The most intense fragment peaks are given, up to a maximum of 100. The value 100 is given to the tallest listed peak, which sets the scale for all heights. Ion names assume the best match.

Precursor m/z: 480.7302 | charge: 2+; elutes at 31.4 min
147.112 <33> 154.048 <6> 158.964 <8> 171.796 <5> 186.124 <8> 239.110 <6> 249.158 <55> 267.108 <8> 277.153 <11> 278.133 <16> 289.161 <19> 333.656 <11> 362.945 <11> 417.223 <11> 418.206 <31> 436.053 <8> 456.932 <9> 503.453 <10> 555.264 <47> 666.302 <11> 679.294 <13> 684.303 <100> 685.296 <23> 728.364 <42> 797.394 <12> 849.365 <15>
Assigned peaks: a2 at 249.158; int(EH) at 267.108; b2 at 277.153; y4²⁺ at 278.133; y2 at 289.161; y5-H2O²⁺ at 333.656; y3 at 418.206; y4 at 555.264; y5-H2O at 666.302; y5 at 684.303; y6 at 797.394
Leading candidate: YLEHENR (confidence 99%)
Modifications: none
Calculated mass: 959.4461 Da
Error: -0.3 ppm
Matched intensity: 61%
Bond coverage: 5 of 6
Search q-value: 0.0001
Source protein: Adenylate cyclase (B9G79_17840, A0A1Z3NCW3)
Protein's organism: Bdellovibrio bacteriovorus
Precursor neutral mass: 959.446 Da

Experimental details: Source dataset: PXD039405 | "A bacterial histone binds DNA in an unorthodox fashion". Experimental condition: organism: Bdellovibrio bacteriovorus; material: cells; extract: whole cell extract; method: Q Exactive, HCD, 120 min gradient. enzyme=trypsin. The fragmentation method was HCD.